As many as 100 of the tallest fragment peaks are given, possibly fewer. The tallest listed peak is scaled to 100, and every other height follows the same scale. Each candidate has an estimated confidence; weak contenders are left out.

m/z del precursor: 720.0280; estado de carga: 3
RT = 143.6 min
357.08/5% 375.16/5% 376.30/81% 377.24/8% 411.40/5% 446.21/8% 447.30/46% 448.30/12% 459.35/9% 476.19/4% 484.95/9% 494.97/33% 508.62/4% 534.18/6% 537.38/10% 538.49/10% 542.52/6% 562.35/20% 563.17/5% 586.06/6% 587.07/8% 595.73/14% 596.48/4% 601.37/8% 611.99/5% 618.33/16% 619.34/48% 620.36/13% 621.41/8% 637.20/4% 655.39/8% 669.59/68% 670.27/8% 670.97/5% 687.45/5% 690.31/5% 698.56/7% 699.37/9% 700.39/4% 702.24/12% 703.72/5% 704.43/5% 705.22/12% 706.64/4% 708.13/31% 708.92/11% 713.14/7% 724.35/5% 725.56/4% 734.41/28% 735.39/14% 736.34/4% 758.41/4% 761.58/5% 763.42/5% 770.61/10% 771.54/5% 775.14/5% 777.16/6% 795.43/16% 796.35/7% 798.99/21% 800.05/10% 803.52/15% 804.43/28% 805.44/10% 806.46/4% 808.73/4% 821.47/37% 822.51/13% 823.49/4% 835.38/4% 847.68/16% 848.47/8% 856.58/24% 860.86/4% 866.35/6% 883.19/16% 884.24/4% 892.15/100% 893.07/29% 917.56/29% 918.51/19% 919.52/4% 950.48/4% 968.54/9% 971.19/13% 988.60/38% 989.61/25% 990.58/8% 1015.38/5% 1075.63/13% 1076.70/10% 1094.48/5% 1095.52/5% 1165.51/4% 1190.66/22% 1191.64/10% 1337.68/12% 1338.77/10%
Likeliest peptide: (+229.16)-AWMWLASDFSDGDAK(+229.16), probability 0.99
Elemental formula: C93[13C]8H146N20[15N]2O28S | Calculated monoisotopic mass: 2157.0607 Da | Error: +0.7 ppm | Explained intensity: 65%
Marked peaks: {"376.30": "y1", "377.24": "y1 isotope", "447.30": "y2", "448.30": "y2 isotope", "459.35": "a2", "484.95": "y7++", "494.97": "b6++", "542.52": "y8++", "562.35": "y3", "563.17": "y3 isotope", "595.73": "b8++", "618.33": "b3", "619.34": "y4", "620.36": "y4 isotope", "669.59": "b9++", "734.41": "y5", "735.39": "y5 isotope", "770.61": "b11++", "798.99": "b12++", "804.43": "b4", "805.44": "b4 isotope", "821.47": "y6", "822.51": "y6 isotope", "856.58": "b13++", "892.15": "b14++", "917.56": "b5", "918.51": "b5 isotope", "950.48": "y7-H2O", "968.54": "y7", "988.60": "b6", "989.61": "b6 isotope", "1075.63": "b7", "1076.70": "b7 isotope", "1190.66": "b8", "1191.64": "b8 isotope", "1337.68": "b9", "1338.77": "b9 isotope"}

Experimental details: The origin of the sample is Homo sapiens. Protease used: trypsin. Instrument: Orbitrap Fusion, CID. Fragment tolerance: 0.5 m/z.